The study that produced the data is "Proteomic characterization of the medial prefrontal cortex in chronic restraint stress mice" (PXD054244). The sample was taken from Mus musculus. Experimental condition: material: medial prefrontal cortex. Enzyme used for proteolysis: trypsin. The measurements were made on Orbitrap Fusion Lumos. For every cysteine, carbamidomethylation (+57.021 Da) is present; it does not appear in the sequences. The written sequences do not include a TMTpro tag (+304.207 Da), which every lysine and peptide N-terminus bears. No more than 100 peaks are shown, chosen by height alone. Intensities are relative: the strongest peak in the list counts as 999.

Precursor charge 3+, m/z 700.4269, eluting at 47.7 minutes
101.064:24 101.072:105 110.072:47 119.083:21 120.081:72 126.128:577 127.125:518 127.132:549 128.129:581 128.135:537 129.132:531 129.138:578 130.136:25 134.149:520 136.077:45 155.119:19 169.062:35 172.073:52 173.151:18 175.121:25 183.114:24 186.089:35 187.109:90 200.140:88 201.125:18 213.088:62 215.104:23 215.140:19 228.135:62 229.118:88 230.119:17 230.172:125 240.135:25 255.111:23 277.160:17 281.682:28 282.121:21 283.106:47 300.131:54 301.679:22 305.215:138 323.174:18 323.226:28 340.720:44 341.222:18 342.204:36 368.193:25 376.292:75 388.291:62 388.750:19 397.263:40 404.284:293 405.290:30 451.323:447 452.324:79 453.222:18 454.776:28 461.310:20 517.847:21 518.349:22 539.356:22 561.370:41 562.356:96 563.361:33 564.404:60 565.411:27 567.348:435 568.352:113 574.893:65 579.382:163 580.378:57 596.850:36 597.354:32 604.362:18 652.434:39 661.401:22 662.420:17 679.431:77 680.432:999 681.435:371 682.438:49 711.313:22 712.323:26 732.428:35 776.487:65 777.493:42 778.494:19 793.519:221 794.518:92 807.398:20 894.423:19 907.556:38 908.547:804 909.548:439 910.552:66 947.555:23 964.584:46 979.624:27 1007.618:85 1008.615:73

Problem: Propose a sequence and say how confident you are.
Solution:
#1 VYLLDVQGNITQK (0.90)

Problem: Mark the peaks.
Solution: Imm-Q = 101.072 | reporter ion = 126.128 | reporter ion = 127.125 | reporter ion = 127.132 | reporter ion = 128.129 | reporter ion = 128.135 | reporter ion = 129.132 | reporter ion = 129.138 | reporter ion = 130.136 | reporter ion = 134.149 | Imm-Y = 136.077 | internal GN = 172.073 | internal QG = 186.089 | internal DV-CO = 187.109 | internal VQ-CO = 200.140 | internal LD-CO = 201.125 | internal DV = 215.104 | internal IT = 215.140 | internal VQ = 228.135 | internal LD = 229.118 | internal LD M+1 = 230.119 | y2-NH3²⁺ = 281.682 | internal QGN = 300.131 | intact tag = 305.215 | y3²⁺ = 340.720 | y3²⁺ M+1 = 341.222 | internal LLD = 342.204 | a1 = 376.292 | y4-NH3²⁺ = 388.750 | y4²⁺ = 397.263 | b1 = 404.284 | b1 M+1 = 405.290 | y1 = 451.323 | y1 M+1 = 452.324 | a2 = 539.356 | y2-H2O = 561.370 | y2-NH3 = 562.356 | y2-NH3 M+1 = 563.361 | b2 = 567.348 | b2 M+1 = 568.352 | y2 = 579.382 | a3 = 652.434 | b3-H2O = 662.420 | b3 = 680.432 | b3 M+1 = 681.435 | b3 M+2 = 682.438 | y4-NH3 = 776.487 | y4-NH3 M+1 = 777.493 | y4-NH3 M+2 = 778.494 | b4 = 793.519 | b4 M+1 = 794.518 | y5 = 907.556 | b5 = 908.547 | b5 M+1 = 909.548 | b5 M+2 = 910.552 | y6-NH3 = 947.555 | y6 = 964.584 | a6 = 979.624 | b6 = 1007.618 | b6 M+1 = 1008.615

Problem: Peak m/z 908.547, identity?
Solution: The ion observed at m/z 908.547 is b5. It represents the first 5 residues (VYLLD), charge 1+.

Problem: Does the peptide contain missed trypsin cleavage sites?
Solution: None present.

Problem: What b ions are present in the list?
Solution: b1, b2, b3, b4, b5 and b6.